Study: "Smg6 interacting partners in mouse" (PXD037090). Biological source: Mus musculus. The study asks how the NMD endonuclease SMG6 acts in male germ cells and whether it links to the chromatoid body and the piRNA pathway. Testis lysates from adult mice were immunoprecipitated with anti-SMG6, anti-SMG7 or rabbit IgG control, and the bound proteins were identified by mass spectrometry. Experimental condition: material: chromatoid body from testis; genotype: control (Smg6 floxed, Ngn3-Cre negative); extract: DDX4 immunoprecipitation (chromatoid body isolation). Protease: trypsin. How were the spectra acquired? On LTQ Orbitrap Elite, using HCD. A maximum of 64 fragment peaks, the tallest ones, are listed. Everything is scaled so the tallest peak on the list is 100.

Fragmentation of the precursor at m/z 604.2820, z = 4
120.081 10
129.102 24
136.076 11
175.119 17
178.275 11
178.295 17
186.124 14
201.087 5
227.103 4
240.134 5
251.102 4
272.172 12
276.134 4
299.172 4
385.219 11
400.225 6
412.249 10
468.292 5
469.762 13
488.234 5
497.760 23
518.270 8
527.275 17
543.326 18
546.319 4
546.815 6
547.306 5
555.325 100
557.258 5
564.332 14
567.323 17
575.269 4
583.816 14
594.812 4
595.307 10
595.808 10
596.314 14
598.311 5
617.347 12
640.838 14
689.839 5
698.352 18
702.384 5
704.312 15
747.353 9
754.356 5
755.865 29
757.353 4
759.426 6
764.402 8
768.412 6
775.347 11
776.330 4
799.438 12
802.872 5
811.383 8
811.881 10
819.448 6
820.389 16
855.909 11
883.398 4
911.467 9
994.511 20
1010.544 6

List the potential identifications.
KETESEAEDDNLDDLERHLR
Assignment confidence: 0.99

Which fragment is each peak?
175.119: y1
240.134: b2-H2O
412.249: y6^2
469.762: y7^2
488.234: b4
518.270: y8-H2O^2
527.275: y8^2
557.258: b5-H2O
564.332: y4-NH3
575.269: b5
583.816: y9^2
640.838: y10^2
689.839: y11-NH3^2
698.352: y11^2
704.312: b6
747.353: y12-NH3^2
755.865: y12^2
775.347: b7
811.383: y13-H2O^2
811.881: y13-NH3^2
820.389: y13^2
855.909: y14^2